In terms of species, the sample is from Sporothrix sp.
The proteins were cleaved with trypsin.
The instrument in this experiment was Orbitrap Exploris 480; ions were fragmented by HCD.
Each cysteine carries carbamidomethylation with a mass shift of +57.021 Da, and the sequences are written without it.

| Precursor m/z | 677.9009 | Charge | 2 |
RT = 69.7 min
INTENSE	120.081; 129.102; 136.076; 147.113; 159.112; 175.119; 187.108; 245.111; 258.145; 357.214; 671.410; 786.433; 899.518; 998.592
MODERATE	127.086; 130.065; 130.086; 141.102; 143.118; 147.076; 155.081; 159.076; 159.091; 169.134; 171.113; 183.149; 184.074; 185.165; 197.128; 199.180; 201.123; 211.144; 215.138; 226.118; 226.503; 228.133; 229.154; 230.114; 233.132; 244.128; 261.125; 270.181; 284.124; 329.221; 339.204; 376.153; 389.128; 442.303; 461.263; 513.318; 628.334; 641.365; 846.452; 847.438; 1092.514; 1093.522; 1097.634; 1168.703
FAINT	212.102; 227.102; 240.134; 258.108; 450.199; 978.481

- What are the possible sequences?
  SVAVVIDPIQSVK
Estimated probability: 99%
Other possibilities: -

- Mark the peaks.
  129.102 is y1-H2O | 130.086 is y1-NH3 | 147.113 is y1 | 159.112 is a2 | 187.108 is b2 | 229.154 is y2-NH3 | 240.134 is b3-H2O | 258.145 is b3 | 270.181 is internal VAV | 329.221 is a4 | 339.204 is b4-H2O | 357.214 is b4 | 671.410 is y6 | 786.433 is y7 | 899.518 is y8 | 998.592 is y9 | 1168.703 is y11

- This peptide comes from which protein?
  Multicatalytic endopeptidase (RPN11, A0ABP0BDY6, Sporothrix eucalyptigena), residues 143 to 155; it is shared, with other genes numbering 1.

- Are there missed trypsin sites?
  There are none.